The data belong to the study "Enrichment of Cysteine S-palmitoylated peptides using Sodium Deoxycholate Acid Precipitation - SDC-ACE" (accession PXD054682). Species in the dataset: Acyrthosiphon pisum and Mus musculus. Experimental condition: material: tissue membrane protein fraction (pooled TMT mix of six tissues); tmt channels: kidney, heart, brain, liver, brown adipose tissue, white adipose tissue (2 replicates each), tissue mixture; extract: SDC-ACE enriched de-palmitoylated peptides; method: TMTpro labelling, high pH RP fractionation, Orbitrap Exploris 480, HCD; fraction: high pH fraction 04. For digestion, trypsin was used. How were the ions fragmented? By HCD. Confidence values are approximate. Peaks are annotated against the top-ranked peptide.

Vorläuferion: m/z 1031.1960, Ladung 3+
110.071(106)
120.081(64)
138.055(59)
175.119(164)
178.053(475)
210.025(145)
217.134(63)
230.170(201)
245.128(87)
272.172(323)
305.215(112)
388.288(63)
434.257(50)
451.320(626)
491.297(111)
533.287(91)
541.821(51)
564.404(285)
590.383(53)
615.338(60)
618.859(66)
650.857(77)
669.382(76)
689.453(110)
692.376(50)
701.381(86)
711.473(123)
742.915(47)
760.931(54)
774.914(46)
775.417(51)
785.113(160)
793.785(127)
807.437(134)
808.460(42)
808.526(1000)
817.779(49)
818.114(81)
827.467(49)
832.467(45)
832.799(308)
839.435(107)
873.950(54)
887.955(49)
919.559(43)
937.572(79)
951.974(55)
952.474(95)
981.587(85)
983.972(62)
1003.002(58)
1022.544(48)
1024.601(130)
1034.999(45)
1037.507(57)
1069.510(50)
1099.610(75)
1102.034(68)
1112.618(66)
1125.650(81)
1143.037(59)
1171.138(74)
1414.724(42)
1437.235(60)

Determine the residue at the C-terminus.
Lysine [K].

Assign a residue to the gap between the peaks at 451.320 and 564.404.
The distance between the peaks is 113.084, which fits the residue mass of leucine or isoleucine (L/I), 113.084.

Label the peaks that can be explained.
{"808.526": "y4", "451.320": "y1", "564.404": "y2", "1024.601": "y6", "711.473": "y3", "305.215": "tag ion", "491.297": "b3^2+", "839.435": "b9^2+", "245.128": "PF internal", "701.381": "b7^2+", "981.587": "b3", "1125.650": "y7", "937.572": "y5", "650.857": "b6^2+", "120.081": "immonium F", "217.134": "PF-CO internal", "983.972": "b11^2+", "615.338": "b5^2+", "775.417": "b8^2+ isotope", "541.821": "b4^2+", "434.257": "b1", "692.376": "b7-H2O^2+", "774.914": "b8^2+", "919.559": "y5-H2O", "1414.724": "y9"}

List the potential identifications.
(+304.21)-EK(+304.21)DTM(+15.99)ATFEC(+57.02)ETSEPFIK(+304.21) [0.99]

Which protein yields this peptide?
Titin (Ttn, A2ASS6, Mus musculus), residues 2193 to 2210.

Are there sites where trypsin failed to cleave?
1 found, after K2.

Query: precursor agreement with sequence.
The mass error is -1.6 ppm, as the calculated m/z is 1031.1977.

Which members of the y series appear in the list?
y1, y2, y3, y4, y5, y6, y7 and y9.